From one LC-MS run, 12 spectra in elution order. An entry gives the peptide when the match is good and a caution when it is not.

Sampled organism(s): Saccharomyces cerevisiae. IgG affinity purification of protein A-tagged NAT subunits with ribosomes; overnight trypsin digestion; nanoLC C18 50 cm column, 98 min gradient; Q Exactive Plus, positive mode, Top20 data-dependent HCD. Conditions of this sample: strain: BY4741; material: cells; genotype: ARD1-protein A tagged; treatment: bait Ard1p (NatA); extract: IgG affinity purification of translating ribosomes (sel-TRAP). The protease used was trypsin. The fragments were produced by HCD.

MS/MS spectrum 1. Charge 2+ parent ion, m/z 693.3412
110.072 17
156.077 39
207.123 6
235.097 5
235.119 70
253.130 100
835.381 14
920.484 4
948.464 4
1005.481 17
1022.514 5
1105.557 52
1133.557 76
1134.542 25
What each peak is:
m/z 110.072: immonium H
m/z 156.077: y(1)
m/z 235.119: y(2)-H2O
m/z 253.130: y(2)
m/z 835.381: b(7)
m/z 948.464: b(8)
m/z 1005.481: b(9)
m/z 1105.557: a(10)
m/z 1133.557: b(10)
Proposed sequence: RGYWGTNLGQPH [0.90]
Calculated monoisotopic mass: 1384.6636 Da; Precursor mass error: +3.0 ppm; From protein: Small ribosomal subunit protein uS5 (RPS2, P25443)

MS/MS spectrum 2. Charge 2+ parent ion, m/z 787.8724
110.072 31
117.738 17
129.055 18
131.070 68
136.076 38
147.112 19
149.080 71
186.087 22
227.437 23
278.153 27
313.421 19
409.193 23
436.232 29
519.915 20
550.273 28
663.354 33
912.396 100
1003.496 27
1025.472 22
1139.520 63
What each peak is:
m/z 110.072: immonium H
m/z 136.076: immonium Y
m/z 147.112: y(1)
m/z 186.087: b(2)
m/z 278.153: y(2)
m/z 409.193: y(3)
m/z 436.232: b(4)
m/z 550.273: b(5)
m/z 663.354: b(6)
m/z 912.396: y(7)
m/z 1003.496: b(9)
m/z 1025.472: y(8)
m/z 1139.520: y(9)
Proposed sequence: ANLHNLPENYMMK [0.90]
Calculated monoisotopic mass: 1573.7381 Da; Precursor mass error: -5.0 ppm; From protein: N-terminal acetyltransferase A complex catalytic subunit ARD1 (ARD1, P07347)

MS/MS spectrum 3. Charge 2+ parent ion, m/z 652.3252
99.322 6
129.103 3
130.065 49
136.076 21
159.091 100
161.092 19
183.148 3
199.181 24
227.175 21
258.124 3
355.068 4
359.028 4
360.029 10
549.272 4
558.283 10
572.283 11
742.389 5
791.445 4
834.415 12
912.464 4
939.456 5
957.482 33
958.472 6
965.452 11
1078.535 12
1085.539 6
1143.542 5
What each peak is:
m/z 136.076: immonium Y
m/z 159.091: immonium W
m/z 161.092: y(2)
m/z 258.124: internal WA
m/z 572.283: b(5)
m/z 742.389: b(7)
m/z 957.482: b(9)
Proposed sequence: YGITHGLTNWAA [0.85]
Calculated monoisotopic mass: 1302.6357 Da; Precursor mass error: +0.1 ppm; From protein: Large ribosomal subunit protein uL18 (RPL5, P26321)

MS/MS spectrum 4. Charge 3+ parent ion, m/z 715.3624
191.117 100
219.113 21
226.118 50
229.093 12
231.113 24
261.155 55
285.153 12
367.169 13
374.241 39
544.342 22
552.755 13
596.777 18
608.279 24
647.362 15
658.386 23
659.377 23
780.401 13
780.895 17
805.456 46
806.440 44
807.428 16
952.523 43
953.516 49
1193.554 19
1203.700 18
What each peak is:
m/z 191.117: a(2)
m/z 219.113: b(2)
m/z 229.093: internal NN
m/z 261.155: y(2)
m/z 285.153: internal NGL
m/z 374.241: y(3)
m/z 544.342: y(5)
m/z 596.777: b(11)²⁺
m/z 608.279: internal PPNNNA
m/z 658.386: y(6)
m/z 780.401: y(14)²⁺
m/z 805.456: y(7)
m/z 952.523: y(8)
Proposed sequence: AFTQHPPNNNAFFNGLLNK [0.90]
Calculated monoisotopic mass: 2143.0599 Da; Precursor mass error: +2.5 ppm; From protein: Protein EAP1 (EAP1, P36041)

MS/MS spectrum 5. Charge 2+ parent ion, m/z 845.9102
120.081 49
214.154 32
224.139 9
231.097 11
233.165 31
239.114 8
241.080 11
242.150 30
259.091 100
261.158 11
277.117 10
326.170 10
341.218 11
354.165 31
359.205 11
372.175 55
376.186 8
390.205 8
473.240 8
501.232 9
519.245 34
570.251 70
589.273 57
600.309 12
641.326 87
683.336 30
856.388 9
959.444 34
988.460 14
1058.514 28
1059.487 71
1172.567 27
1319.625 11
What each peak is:
m/z 120.081: immonium F
m/z 231.097: a(2)
m/z 233.165: internal IF-CO
m/z 239.114: internal HT
m/z 241.080: b(2)-H2O
m/z 259.091: b(2)
m/z 261.158: internal IF
m/z 277.117: y(2)-NH3
m/z 354.165: b(3)-H2O
m/z 372.175: b(3)
m/z 390.205: internal EIF
m/z 501.232: b(4)-H2O
m/z 519.245: b(4)
m/z 589.273: y(5)
m/z 856.388: y(8)-H2O
m/z 988.460: y(9)
m/z 1059.487: y(10)
m/z 1172.567: y(11)
m/z 1319.625: y(12)
Proposed sequence: EEIFIANEGVHTGQF [0.90]
Calculated monoisotopic mass: 1689.7999 Da; Precursor mass error: +3.5 ppm; From protein: Large ribosomal subunit protein uL2B (RPL2B, P0CX46)

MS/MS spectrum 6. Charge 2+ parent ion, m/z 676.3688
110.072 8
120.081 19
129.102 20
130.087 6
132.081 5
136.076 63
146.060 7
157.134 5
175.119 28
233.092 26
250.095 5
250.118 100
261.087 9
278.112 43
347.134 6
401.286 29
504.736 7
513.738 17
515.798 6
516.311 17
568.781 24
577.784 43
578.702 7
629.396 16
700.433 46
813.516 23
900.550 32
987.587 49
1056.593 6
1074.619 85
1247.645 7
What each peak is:
m/z 136.076: immonium Y
m/z 175.119: y(1)
m/z 250.118: a(2)
m/z 261.087: b(2)-NH3
m/z 278.112: b(2)
m/z 347.134: b(3)-H2O
m/z 401.286: y(3)
m/z 516.311: y(4)
m/z 629.396: y(5)
m/z 700.433: y(6)
m/z 813.516: y(7)
m/z 900.550: y(8)
m/z 987.587: y(9)
m/z 1056.593: y(10)-H2O
m/z 1074.619: y(10)
Proposed sequence: NYSSSLAIDLIR [0.90]
Calculated monoisotopic mass: 1350.7143 Da; Precursor mass error: +6.4 ppm; From protein: Eukaryotic translation initiation factor 3 subunit J (HCR1, Q05775)

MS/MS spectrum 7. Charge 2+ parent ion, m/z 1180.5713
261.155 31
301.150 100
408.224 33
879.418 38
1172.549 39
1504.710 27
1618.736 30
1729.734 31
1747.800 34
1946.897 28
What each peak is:
m/z 261.155: y(2)
m/z 301.150: b(3)
m/z 408.224: y(3)
m/z 879.418: b(8)
m/z 1618.736: y(13)
m/z 1946.897: y(16)
Proposed sequence: TAQLSLQDYLNQQANNQFNK, carrying a sodium ion in place of a proton (+21.982 Da) at an undetermined site [0.40]

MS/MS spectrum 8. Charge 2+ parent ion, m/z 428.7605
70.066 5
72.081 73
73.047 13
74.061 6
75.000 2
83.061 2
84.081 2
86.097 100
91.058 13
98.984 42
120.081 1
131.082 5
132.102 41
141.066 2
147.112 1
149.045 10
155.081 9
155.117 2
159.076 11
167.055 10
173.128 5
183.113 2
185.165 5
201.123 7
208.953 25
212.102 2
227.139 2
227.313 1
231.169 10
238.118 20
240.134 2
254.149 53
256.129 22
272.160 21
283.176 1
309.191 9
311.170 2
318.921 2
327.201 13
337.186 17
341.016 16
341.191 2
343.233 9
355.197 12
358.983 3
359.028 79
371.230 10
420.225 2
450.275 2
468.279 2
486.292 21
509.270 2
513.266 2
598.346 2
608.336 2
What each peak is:
m/z 70.066: immonium P
m/z 72.081: immonium V
m/z 74.061: immonium T
m/z 86.097: immonium L/I
m/z 131.082: a(2)
m/z 132.102: y(1)
m/z 141.066: b(2)-H2O
m/z 155.081: internal PG
m/z 159.076: b(2)
m/z 173.128: internal SL-CO
m/z 183.113: internal SL-H2O
m/z 201.123: internal SL
m/z 231.169: y(2)
m/z 238.118: internal PGT-H2O
m/z 254.149: b(3)-H2O
m/z 256.129: internal PGT
m/z 272.160: b(3)
m/z 343.233: a(4)
m/z 355.197: internal VPGT
m/z 371.230: b(4)
m/z 450.275: b(5)-H2O
m/z 468.279: b(5)
m/z 486.292: y(5)
m/z 608.336: b(7)-H2O
Proposed sequence: ASLVPGTVL [0.99]
Calculated monoisotopic mass: 855.5066 Da; Precursor mass error: -0.1 ppm

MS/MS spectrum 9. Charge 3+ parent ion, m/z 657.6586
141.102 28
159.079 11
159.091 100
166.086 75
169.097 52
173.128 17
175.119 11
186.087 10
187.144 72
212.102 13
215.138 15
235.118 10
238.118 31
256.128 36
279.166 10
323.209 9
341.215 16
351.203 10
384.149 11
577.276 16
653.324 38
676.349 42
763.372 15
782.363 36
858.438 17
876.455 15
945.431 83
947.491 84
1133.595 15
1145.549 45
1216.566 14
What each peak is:
m/z 159.091: immonium W
m/z 166.086: y(1)
m/z 186.087: internal GQ
m/z 187.144: internal TL-CO
m/z 215.138: internal TL
m/z 235.118: internal PH
m/z 279.166: y(2)
m/z 577.276: b(6)
m/z 676.349: b(7)
m/z 763.372: b(8)
m/z 858.438: b(9)-H2O
m/z 876.455: b(9)
m/z 947.491: b(10)
m/z 1133.595: b(11)
Proposed sequence: AAEPHAVSLAWSADGQTLF [0.90]
Calculated monoisotopic mass: 1969.9534 Da; Precursor mass error: +0.3 ppm; From protein: Small ribosomal subunit protein RACK1 (ASC1, P38011)

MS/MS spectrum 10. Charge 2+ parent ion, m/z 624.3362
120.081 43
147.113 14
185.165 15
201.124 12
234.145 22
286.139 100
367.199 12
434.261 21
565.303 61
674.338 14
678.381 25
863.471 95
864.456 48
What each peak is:
m/z 147.113: y(1)
m/z 201.124: internal SL
m/z 234.145: y(2)
m/z 286.139: b(3)
m/z 367.199: b(4)-H2O
m/z 434.261: y(4)
m/z 565.303: y(5)
m/z 678.381: y(6)
m/z 863.471: y(8)
Proposed sequence: GDLVNAIMSLSK [0.99]
Calculated monoisotopic mass: 1246.6591 Da; Precursor mass error: -1.0 ppm; From protein: Nascent polypeptide-associated complex subunit alpha (EGD2, P38879)

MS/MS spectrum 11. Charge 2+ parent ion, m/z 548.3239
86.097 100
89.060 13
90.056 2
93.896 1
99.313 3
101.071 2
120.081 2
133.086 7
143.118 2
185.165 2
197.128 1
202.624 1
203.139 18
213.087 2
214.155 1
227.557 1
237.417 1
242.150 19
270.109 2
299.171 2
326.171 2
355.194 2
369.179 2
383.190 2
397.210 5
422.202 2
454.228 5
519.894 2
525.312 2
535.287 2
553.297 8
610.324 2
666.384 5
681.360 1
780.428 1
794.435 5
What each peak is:
m/z 86.097: immonium L/I
m/z 90.056: y(1)
m/z 101.071: a(2)
m/z 203.139: y(2)
m/z 213.087: internal PD
m/z 214.155: a(3)
m/z 242.150: b(3)
m/z 270.109: internal GPD
m/z 326.171: internal PDL
m/z 369.179: internal VGPD
m/z 383.190: internal GPDL
m/z 397.210: internal PDLA
m/z 610.324: b(7)
m/z 794.435: b(9)
Proposed sequence: GAIVGPDLAVLA [0.60]

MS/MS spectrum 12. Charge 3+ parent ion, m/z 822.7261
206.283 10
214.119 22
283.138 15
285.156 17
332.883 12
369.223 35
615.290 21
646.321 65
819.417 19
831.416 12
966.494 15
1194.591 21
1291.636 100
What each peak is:
m/z 214.119: b(3)
m/z 283.138: internal PGQ
m/z 285.156: b(4)
m/z 369.223: y(3)
m/z 615.290: b(8)
m/z 646.321: y(11)²⁺
m/z 819.417: y(7)
m/z 966.494: y(8)
m/z 1194.591: y(10)
m/z 1291.636: y(11)
Proposed sequence: AAAAAAGMPGQFMPPMFYGVMPPR [0.90]
Calculated monoisotopic mass: 2465.1517 Da; Precursor mass error: +2.0 ppm; From protein: Polyadenylate-binding protein, cytoplasmic and nuclear (PAB1, P04147)